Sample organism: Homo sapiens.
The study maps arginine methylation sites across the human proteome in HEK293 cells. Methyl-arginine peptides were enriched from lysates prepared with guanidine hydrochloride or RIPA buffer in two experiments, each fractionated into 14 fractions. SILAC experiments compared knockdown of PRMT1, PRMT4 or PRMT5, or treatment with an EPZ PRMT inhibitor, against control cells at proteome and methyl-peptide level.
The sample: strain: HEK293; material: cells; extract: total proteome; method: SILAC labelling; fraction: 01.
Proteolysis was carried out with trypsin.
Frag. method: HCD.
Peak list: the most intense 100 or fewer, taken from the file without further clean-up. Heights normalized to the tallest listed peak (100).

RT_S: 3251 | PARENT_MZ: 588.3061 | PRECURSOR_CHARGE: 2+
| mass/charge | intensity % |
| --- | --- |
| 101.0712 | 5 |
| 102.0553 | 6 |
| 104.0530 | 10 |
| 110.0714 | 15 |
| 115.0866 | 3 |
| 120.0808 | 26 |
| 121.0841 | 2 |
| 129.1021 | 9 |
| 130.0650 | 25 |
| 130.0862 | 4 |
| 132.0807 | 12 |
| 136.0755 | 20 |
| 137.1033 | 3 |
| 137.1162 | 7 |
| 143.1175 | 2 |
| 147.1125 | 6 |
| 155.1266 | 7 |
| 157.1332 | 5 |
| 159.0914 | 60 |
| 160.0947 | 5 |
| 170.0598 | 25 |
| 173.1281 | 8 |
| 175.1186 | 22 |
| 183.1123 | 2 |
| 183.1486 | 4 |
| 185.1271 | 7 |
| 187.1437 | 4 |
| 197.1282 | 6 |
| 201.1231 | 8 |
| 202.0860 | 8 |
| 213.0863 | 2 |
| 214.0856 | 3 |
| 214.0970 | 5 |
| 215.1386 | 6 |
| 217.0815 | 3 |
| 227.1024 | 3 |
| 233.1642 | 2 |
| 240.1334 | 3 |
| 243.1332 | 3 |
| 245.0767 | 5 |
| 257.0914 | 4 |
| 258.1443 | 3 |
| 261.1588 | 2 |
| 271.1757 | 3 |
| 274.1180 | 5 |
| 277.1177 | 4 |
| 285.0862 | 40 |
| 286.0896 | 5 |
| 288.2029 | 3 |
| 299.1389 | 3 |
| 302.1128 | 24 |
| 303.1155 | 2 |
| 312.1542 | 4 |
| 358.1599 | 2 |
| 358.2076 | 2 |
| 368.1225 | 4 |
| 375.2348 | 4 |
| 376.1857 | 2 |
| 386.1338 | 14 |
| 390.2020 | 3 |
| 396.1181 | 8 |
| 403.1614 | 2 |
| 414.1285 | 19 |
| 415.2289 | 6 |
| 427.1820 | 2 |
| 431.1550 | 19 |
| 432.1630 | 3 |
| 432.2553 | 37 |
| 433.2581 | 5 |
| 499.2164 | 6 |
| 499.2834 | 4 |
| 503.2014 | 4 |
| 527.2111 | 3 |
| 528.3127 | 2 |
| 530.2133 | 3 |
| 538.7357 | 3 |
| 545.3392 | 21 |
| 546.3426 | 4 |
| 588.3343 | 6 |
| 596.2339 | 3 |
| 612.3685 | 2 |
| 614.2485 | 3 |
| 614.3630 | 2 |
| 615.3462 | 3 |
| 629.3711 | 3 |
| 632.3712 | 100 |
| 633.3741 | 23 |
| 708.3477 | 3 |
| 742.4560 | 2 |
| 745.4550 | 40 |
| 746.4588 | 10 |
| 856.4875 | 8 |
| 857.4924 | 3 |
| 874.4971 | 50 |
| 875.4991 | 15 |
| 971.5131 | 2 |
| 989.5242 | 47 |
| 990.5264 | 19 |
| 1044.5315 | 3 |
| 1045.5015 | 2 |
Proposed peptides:
1) WDEISIGSLR 99%
Chemical formula: C52H82N14O17
Monoisotopic mass: 1174.5982 Da
Bonds covered: 9 of 9
Source protein: Molybdenum cofactor sulfurase (MOCOS, Q96EN8)
Location: 792-801
Order taken from the database: none
Ion assignments: 102.0553 -> immonium E | 159.0914 -> immonium W | 160.0947 -> immonium W M+1 | 173.1281 -> int IS-CO | 175.1186 -> y1 | 183.1123 -> int IS-H2O | 201.1231 -> int IS | 215.1386 -> int EI-CO | 217.0815 -> int DE-CO | 240.1334 -> int SIG-H2O | 243.1332 -> int EI | 245.0767 -> int DE | 258.1443 -> int SIG | 271.1757 -> y2-NH3 | 274.1180 -> a2 | 288.2029 -> y2 | 302.1128 -> b2 | 303.1155 -> b2 M+1 | 358.1599 -> int DEI | 358.2076 -> y3-NH3 | 375.2348 -> y3 | 403.1614 -> a3 | 415.2289 -> y4-NH3 | 431.1550 -> b3 | 432.2553 -> y4 | 433.2581 -> y4 M+1 | 528.3127 -> y5-NH3 | 545.3392 -> y5 | 546.3426 -> y5 M+1 | 614.3630 -> y6-H2O | 615.3462 -> y6-NH3 | 632.3712 -> y6 | 633.3741 -> y6 M+1 | 745.4550 -> y7 | 746.4588 -> y7 M+1 | 856.4875 -> y8-H2O | 857.4924 -> y8-H2O M+1 | 874.4971 -> y8 | 875.4991 -> y8 M+1 | 971.5131 -> y9-H2O | 989.5242 -> y9 | 990.5264 -> y9 M+1